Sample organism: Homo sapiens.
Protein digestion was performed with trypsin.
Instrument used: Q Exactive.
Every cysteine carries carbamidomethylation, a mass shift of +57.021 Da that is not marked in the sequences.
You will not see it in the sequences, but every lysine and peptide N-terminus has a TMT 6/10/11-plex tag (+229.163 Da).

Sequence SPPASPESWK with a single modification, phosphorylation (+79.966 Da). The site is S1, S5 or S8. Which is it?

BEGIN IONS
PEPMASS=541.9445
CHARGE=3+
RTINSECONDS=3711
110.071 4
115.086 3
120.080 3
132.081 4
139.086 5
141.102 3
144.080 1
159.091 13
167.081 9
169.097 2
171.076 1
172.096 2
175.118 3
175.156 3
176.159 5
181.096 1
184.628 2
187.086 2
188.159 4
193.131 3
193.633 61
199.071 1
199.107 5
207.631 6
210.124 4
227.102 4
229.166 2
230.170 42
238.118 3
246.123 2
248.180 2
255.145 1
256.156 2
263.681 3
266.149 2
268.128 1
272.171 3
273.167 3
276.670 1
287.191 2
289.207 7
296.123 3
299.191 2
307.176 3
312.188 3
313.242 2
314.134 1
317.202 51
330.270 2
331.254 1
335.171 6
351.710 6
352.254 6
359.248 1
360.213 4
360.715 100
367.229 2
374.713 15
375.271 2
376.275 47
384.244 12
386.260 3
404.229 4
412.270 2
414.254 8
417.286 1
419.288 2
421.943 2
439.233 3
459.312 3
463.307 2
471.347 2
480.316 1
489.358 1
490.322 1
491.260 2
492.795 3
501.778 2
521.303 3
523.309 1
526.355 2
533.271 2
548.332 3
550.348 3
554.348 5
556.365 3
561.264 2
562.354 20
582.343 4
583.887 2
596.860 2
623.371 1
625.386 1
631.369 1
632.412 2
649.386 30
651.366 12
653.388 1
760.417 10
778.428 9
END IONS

S5 carries the modification: SPPAS[Phospho]PESWK. Modification at S5 explains y3 at 649.386 and y4 at 778.428; modification at S8 does not. b1 at 317.202, b2 at 414.254 and b4 at 582.343 can be explained by S5 but not by S1.

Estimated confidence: 0.99
What each peak is:
376.275,y1
562.354,y2
649.386,y3
778.428,y4
317.202,b1
414.254,b2
582.343,b4
359.248,y1-NH3
273.167,y2-NH3^2+
631.369,y3-H2O
760.417,y4-H2O
651.366,b5-H3PO4
289.207,a1
386.260,a2
554.348,a4
266.149,internal PPA
296.123,internal PES-H2O
314.134,internal PES
159.091,imm(W)
230.170,whole tag